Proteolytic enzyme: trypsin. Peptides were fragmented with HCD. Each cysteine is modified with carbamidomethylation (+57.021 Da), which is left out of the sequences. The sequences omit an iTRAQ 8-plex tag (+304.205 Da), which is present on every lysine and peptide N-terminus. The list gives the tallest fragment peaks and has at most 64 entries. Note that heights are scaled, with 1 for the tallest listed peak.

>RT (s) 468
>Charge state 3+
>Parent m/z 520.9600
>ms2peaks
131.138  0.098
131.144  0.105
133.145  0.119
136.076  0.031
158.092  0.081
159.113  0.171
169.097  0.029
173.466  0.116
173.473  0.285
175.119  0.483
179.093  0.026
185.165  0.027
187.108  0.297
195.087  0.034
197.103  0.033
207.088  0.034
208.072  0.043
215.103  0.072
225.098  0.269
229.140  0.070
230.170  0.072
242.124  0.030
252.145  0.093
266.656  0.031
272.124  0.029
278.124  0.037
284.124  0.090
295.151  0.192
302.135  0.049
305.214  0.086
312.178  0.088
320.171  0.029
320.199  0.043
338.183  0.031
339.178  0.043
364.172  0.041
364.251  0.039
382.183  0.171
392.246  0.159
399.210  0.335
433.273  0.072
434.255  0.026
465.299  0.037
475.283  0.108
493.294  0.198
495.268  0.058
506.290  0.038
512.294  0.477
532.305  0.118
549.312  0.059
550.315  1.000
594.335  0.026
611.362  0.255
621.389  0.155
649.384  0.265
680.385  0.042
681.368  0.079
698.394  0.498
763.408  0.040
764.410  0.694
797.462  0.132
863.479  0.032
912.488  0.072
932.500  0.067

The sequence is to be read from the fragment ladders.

The precursor sits at m/z 520.9600 with charge 3+, so the neutral mass is 1559.858 Da.

The y ions, taken from the C-terminus, build up from water plus a proton (19.018):
y1 175.119: +156.101 = R
y2 312.178: +137.059 = H
y3 399.210: +87.032 = S
y4 512.294: +113.084 = L/I
y5 611.362: +99.068 = V
y6 698.394: +87.032 = S
y7 797.462: +99.068 = V
y8 912.488: +115.026 = D
The gap from the last y ion to the whole peptide (MH+) is 648.38, which corresponds to an unread stretch

b ions: N-terminus first, starting mass one proton (1.007):
b1 392.246: +391.239 = S with the terminal +304.21
b2 493.294: +101.048 = T
b3 550.315: +57.021 = G
b4 649.384: +99.069 = V
b5 764.410: +115.026 = D
b6 863.479: +99.069 = V

The match is the peptide STGVDVSVISHR. Its calculated mass is 1559.857 Da. The steps do not tell L from I, so the letters chosen there are not shown by the ladders.

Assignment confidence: 0.99
Fragment assignments: [(158.092, "y1-NH3"), (159.113, "int VS-CO"), (169.097, "int VS-H2O"), (175.119, "y1"), (187.108, "int VS"), (197.103, "int SH-CO"), (207.088, "int SH-H2O"), (215.103, "int VD"), (225.098, "int SH"), (272.124, "int GVD"), (284.124, "int DVS-H2O"), (295.151, "y2-NH3"), (302.135, "int DVS"), (305.214, "cleaved tag"), (312.178, "y2"), (320.171, "int ISH-H2O"), (338.183, "int ISH"), (364.251, "a1"), (382.183, "y3-NH3"), (392.246, "b1"), (399.210, "y3"), (465.299, "a2"), (475.283, "b2-H2O"), (493.294, "b2"), (495.268, "y4-NH3"), (512.294, "y4"), (532.305, "b3-H2O"), (550.315, "b3"), (594.335, "y5-NH3"), (611.362, "y5"), (621.389, "a4"), (649.384, "b4"), (680.385, "y6-H2O"), (681.368, "y6-NH3"), (698.394, "y6"), (764.410, "b5"), (797.462, "y7"), (863.479, "b6"), (912.488, "y8"), (932.500, "b7-H2O")]